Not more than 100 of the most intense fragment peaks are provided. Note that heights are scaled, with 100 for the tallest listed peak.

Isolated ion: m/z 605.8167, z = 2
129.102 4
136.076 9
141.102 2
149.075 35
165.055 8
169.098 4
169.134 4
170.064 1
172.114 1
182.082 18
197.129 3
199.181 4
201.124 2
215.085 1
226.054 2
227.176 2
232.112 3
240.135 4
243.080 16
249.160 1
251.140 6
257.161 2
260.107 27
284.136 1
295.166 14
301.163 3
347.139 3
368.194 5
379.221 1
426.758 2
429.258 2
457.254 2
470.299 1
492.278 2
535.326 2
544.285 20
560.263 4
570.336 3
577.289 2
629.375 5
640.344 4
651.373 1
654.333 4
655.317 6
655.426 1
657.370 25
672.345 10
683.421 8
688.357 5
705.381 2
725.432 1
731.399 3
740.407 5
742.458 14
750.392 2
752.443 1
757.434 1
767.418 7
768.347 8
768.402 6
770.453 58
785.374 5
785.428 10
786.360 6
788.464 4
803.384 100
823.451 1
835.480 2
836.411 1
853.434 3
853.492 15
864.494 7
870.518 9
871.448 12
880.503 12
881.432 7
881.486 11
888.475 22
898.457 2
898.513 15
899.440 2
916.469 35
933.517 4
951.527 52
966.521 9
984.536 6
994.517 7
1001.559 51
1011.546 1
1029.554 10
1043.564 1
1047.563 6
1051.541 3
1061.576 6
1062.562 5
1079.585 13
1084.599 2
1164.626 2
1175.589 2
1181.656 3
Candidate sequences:
* MQSGRKDILY | 99%
Intensity explained: 49%
Backbone bonds with an ion: 8 of 9
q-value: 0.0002
Neutral mass: 1209.619 Da
Peptide ends: one end was not made by the enzyme
Stretches of unproven order: G4-R5
Fragment ions: 136.076 -> immonium Y | 182.082 -> y1+ | 232.112 -> a2+ | 243.080 -> b2-NH3+ | 260.107 -> b2+ | 295.166 -> y2+ | 301.163 -> int SGR | 347.139 -> b3+ | 429.258 -> int SGRK | 457.254 -> int GRKD | 470.299 -> int KDIL | 560.263 -> b5+ | 651.373 -> y5+ | 688.357 -> b6+ | 785.374 -> b7-H2O+ | 786.360 -> b7-NH3+ | 803.384 -> b7+ | 864.494 -> y7+ | 888.475 -> a8+ | 898.457 -> b8-H2O+ | 899.440 -> b8-NH3+ | 916.469 -> b8+ | 933.517 -> y8-H2O+ | 951.527 -> y8+ | 1001.559 -> a9+ | 1011.546 -> b9-H2O+ | 1029.554 -> b9+ | 1061.576 -> y9-H2O+ | 1062.562 -> y9-NH3+ | 1079.585 -> y9+

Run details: Sample from Caenorhabditis elegans. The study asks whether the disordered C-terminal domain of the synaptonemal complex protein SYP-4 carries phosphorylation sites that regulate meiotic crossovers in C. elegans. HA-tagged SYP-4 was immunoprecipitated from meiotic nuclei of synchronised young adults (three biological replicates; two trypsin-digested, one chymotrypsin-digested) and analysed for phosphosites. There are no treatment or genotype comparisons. Sample conditions: strain: syp-4::ha(ie29); gfp::cosa-1(meIs8); genotype: HA-tagged SYP-4, GFP-tagged COSA-1; material: meiotic nuclei from germline; time: young adult (48 hours after L1); medium: peptone-enriched nematode growth medium with E. coli OP50; treatment: bait: anti-HA antibody (SYP-4::HA); extract: anti-HA immunoprecipitation, in-gel digestion. Protein digestion was performed with chymotrypsin.